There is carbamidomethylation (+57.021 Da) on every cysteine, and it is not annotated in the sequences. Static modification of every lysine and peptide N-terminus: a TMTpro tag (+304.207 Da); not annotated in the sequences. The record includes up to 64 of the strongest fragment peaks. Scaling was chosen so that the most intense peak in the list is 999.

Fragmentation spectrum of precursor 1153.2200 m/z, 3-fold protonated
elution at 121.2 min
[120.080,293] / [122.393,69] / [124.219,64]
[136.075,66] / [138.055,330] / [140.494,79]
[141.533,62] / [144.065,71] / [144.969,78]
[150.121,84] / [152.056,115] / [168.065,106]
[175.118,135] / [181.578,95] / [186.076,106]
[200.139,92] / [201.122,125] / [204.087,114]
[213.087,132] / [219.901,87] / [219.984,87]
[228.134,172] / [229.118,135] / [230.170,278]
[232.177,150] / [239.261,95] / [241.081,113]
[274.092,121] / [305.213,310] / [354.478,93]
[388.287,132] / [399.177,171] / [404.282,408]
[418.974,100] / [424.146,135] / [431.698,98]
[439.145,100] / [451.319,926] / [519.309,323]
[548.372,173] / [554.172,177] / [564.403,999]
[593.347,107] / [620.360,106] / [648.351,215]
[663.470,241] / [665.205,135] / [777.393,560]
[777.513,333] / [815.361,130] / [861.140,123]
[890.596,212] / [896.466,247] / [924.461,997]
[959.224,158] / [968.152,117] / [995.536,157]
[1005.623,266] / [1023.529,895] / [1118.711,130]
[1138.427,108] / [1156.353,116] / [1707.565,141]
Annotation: 451.319 (y1 +K), 564.403 (y2 +L), 663.470 (y3 +V), 777.513 (y4 +N), 890.596 (y5 +L), 1005.623 (y6 +D), 1118.711 (y7 +I), 404.282 (b1 +V), 519.309 (b2 +D), 648.351 (b3 +E), 777.393 (b4 +E), 924.461 (b5 +F), 1023.529 (b6 +V), 620.360 (a3), 896.466 (a5), 995.536 (a6), 200.139 (int. LN-28), 201.122 (int. VE-28), 228.134 (int. LN), 229.118 (int. VE), 120.080 (imm. F), 305.213 (intact tag)
Possible sequences:
1. VDEEFVEEET[Phospho]DNEENFIDLNVLK, 0.99
Modifications: phosphorylation on T10; Chemical formula: C136[13C]14H232N29[15N]4O57P; Calculated mass: 3456.6359 Da; Matched intensity: 62%; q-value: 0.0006; Protein's organism: Mus musculus; Order taken from the database: E7-F16

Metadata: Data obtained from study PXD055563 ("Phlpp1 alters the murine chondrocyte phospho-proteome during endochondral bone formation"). The specimen is from Mus musculus. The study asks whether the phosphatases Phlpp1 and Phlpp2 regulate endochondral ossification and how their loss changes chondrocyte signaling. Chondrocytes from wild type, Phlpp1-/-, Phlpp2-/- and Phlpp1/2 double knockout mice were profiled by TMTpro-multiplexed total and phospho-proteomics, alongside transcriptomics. Recorded for this sample: material: chondrocytes; extract: phosphopeptide enriched (Fe-NTA); fraction: 01. The digestion used trypsin. Run on Orbitrap Fusion Lumos.